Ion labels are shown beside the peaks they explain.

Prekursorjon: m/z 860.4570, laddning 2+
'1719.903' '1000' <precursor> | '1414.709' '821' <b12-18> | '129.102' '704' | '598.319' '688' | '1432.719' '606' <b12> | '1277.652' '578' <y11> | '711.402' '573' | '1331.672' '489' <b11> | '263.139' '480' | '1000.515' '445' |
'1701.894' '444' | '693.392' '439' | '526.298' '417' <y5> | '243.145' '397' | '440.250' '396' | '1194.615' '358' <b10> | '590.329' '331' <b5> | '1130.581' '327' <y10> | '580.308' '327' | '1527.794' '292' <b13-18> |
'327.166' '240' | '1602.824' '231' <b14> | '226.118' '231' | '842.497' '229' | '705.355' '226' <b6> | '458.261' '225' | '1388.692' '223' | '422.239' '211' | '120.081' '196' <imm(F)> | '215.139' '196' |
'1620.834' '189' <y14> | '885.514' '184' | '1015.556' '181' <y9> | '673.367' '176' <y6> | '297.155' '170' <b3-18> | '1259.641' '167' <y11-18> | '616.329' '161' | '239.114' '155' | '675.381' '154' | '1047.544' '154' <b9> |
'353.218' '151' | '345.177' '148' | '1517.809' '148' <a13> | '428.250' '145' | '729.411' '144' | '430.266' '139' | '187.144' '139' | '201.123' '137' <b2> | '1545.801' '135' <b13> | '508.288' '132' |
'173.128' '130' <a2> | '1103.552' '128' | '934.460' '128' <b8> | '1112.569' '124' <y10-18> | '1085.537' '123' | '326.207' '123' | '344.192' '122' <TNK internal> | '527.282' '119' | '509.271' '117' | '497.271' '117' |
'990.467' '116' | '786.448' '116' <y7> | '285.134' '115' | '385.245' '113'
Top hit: VTNKFDTQLFHTIGV (99%)
Calculated mass: 1718.8992 Da
Bond coverage: 12 of 14
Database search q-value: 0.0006
Protein: Ras-related protein Rab-9A (RAB9A, P51151)
Location: 28-42
Species: Homo sapiens
Observed mass: 1718.899 Da
Residues whose order the peaks leave open: N3-K4, T7-Q8

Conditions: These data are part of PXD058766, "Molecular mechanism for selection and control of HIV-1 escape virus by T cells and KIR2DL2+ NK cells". The study's record names Homo sapiens and Human immunodeficiency virus 1. Recorded for this sample: strain: CD4.221-C*12:02; material: B lymphoblastoid cells; treatment: HIV-1 NL4-3 PolV472A infection; genotype: virus Pol V472A mutant; time: 3 days post infection; extract: HLA class I peptides (W6/32 immunoprecipitation); fraction: even fraction pool. The experiment did not involve protease digestion of the sample. MS/MS acquired on Q Exactive HF.